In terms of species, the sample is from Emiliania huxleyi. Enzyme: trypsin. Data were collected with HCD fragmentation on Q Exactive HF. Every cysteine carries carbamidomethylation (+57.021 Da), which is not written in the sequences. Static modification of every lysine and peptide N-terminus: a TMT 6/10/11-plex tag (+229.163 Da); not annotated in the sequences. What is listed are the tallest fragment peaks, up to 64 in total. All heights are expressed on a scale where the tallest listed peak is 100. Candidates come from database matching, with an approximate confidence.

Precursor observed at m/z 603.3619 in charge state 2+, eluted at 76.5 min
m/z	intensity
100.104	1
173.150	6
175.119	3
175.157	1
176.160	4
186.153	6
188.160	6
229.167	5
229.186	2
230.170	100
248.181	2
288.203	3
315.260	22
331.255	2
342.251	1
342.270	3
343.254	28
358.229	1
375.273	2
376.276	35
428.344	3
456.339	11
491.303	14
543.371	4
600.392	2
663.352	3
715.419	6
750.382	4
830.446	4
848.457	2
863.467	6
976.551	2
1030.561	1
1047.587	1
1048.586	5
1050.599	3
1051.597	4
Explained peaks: y1 +K at 376.276; y2 +D at 491.303; y4 +GD at 663.352; y5 +S at 750.382; y6 +L at 863.467; b1 +I at 343.254; b2 +L at 456.339; b3 +S at 543.371; b4 +G at 600.392; b5 +D at 715.419; b6 +D at 830.446; a1 at 315.260; a2 at 428.344; tag ion at 230.170
Best hit: ILSGDDK (fairly confident, 95%) or LLSGDDK (doubtful, 5%)
The I/L forms fit the peaks equally well.
Modifications: only the fixed ones | Molecular formula: C47[13C]8H94N10[15N]2O17 | Monoisotopic mass: 1204.7069 Da | Bond coverage: 6 of 6 | Neutral mass: 1204.709 Da